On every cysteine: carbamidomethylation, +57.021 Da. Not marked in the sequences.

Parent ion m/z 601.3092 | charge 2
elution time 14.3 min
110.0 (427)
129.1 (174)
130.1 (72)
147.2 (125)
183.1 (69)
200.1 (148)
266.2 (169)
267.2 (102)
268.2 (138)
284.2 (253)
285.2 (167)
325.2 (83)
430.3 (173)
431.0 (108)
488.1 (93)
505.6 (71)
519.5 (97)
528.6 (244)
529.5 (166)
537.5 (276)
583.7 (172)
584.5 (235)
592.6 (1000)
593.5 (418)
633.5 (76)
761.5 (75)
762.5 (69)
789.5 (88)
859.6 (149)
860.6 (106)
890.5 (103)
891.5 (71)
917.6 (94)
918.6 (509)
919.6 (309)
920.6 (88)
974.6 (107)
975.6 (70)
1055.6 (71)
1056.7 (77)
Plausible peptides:
1) QRPFPYEHK	99%
Modified residues: none
Elemental formula: C56H80N16O14
Share of listed intensity explained: 60%
Backbone bonds with an ion: 5 of 8
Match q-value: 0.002
Observed mass: 1200.604 Da
Stretches of unproven order: P3-Y6
Peak labels: 110.0 is Imm-H; 129.1 is y1-H2O; 147.2 is y1; 266.2 is y2-H2O; 268.2 is b2-NH3; 284.2 is y2; 285.2 is b2; 528.6 is b8 2+ or y8-H2O 2+; 537.5 is y8 2+; 592.6 is precursor-H2O 2+; 761.5 is a6; 789.5 is b6; 890.5 is a7; 917.6 is y7; 918.6 is b7; 919.6 is b7 isotope; 1056.7 is y8-NH3

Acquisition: Proteins were cut into peptides with trypsin. Data acquired on Orbitrap Eclipse. Fragment m/z values are accurate only to about 0.5.